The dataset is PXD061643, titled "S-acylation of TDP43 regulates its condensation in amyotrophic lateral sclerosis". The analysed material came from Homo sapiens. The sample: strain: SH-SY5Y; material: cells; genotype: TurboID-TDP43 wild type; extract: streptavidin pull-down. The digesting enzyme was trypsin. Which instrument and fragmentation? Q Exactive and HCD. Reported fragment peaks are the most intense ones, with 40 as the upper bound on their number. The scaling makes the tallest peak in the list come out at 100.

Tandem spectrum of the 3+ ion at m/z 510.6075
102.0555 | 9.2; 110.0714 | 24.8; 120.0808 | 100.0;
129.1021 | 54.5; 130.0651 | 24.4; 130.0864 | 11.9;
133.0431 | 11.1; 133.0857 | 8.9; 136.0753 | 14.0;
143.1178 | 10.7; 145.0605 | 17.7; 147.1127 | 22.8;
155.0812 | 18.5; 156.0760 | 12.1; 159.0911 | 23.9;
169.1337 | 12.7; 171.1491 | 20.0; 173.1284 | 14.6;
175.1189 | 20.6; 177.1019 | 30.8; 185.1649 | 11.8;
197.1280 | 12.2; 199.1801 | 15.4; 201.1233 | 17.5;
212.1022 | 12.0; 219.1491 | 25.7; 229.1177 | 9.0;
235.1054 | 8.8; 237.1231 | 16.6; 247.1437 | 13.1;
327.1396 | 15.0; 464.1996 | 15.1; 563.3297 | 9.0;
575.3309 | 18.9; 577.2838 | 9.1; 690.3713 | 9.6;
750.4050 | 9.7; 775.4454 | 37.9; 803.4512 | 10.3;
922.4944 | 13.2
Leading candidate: SGSEGPVLLLLHGGGH (confidence 0.90)
PTMs: none | Formula: C67H108N20O21 | Calculated monoisotopic mass: 1528.7998 Da | Matched intensity: 16% | Bonds covered: 7 of 15 | Taxon: Homo sapiens | Observed mass: 1528.801 Da | Peptide ends: one end was not made by the enzyme | Stretches of unproven order: S1-G2, S3-L8
Fragment matches:
ion	m/z
y1	156.0760
y4	327.1396
y5	464.1996
y6	577.2838
y7	690.3713
y8	803.4512
b2	145.0605
immonium E	102.0555
immonium H	110.0714